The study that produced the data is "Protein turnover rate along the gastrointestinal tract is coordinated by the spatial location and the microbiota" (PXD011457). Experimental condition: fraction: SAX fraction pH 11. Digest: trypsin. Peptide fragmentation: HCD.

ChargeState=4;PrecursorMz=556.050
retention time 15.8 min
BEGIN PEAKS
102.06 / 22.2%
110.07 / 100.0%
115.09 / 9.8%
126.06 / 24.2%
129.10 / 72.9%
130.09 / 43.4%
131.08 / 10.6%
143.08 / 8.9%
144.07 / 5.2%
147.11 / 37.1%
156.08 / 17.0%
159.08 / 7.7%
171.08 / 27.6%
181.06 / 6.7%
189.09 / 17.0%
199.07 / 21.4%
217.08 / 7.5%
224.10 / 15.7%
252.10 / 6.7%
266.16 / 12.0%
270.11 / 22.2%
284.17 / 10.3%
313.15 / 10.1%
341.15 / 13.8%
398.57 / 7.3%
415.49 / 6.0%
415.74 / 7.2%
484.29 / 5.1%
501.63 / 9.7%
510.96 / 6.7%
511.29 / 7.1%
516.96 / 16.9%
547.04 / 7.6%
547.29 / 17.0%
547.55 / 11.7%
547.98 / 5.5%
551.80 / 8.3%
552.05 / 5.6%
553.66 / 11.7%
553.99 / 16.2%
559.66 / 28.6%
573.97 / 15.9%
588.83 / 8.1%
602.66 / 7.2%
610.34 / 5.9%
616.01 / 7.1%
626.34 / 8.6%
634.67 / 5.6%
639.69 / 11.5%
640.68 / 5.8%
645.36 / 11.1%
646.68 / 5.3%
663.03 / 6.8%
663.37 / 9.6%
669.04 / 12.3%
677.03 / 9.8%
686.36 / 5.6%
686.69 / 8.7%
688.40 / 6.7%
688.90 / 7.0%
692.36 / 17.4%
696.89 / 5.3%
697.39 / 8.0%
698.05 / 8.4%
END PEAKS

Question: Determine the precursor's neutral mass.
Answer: From (m/z − 1.00728) × 4 we get 2220.171 Da.

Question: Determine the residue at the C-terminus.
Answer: It is lysine (K).

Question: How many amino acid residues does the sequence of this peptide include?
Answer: A total of 20 residues.

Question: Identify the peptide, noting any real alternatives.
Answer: ESAAADKRPTVRPRSDVTHK
Probability correct: 99%
Also possible: none

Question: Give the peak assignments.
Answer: 147.11: y1 | 284.17: y2 | 484.29: y4 | 696.89: y12^2 | 516.96: y13^3 | 559.66: y14^3 | 645.36: y17^3 | 669.04: y18^3 | 698.05: y19^3 | 217.08: b2 | 646.68: b18^3 | 692.36: b19^3 | 129.10: y1-18 | 130.09: y1-17 | 266.16: y2-18 | 588.83: y10-18^2 | 199.07: b2-18 | 270.11: b3-18 | 341.15: b4-18 | 102.06: a1 | 189.09: a2 | 551.80: prec-17^4 | 115.09: int. AA-28 | 131.08: int. SA-28 | 143.08: int. AA | 159.08: int. SA | 110.07: immonium H | 552.05: prec-17^4 iso1 | 697.39: y12^2 iso1

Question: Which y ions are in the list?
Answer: y1, y2, y4, y12, y13, y14, y17, y18 and y19.